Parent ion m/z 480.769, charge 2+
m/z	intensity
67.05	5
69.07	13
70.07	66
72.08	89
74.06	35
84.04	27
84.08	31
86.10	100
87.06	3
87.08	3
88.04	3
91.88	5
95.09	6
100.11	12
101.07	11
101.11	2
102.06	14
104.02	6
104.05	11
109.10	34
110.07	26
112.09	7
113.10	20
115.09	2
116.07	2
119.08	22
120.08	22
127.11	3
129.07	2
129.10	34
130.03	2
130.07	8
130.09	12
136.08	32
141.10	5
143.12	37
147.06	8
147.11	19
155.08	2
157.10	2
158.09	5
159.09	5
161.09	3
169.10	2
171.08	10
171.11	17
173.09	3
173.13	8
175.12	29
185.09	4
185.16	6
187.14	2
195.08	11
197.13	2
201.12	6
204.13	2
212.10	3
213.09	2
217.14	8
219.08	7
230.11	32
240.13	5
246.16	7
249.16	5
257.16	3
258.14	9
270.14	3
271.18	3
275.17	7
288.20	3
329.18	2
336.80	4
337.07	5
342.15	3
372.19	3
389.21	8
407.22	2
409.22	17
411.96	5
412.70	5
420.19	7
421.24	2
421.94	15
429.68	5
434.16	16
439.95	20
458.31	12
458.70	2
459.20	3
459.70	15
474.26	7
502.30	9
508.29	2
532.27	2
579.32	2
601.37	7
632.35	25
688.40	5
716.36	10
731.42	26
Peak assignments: 72.08 immonium V | 74.06 a1 | 84.04 immonium Q-NH3 | 86.10 immonium L/I | 101.07 immonium Q | 112.09 immonium R-NH3 | 158.09 y1-NH3 | 175.12 y1 | 212.10 b2-H2O | 213.09 b2-NH3 | 230.11 b2 | 271.18 y2-NH3 | 288.20 y2 | 329.18 b3 | 458.31 y4 | 459.20 QVC[Propionamide]G internal | 632.35 y5 | 731.42 y6
Candidate: TQVC[Propionamide]GILR
Posterior probability: 0.98
Modified residues: propionamide on C4
Molecular formula: C40H73N13O12S
Bonds covered: 5 of 7
From protein: Glucose-6-phosphate 1-dehydrogenase (G6PD, P11413)
Protein positions: 10-17
Taxon: Homo sapiens
Observed mass: 959.523 Da
Apparently also in the isolation window: GLTSVINQK, 2+, precursor 480.28. Ions: 147.11 y1 | 171.11 b2 | 275.17 y2 | 389.21 y3 | 502.30 y4 | 601.37 y5 | 688.40 y6

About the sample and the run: Source organism: Homo sapiens. Conditions of this sample: material: brain tissue, Brodmann area 39; extract: sarkosyl-insoluble fraction; clinical group: Pick's disease. Proteins were subjected to digestion with trypsin. Fragmentation: HCD; instrument: Q Exactive HF.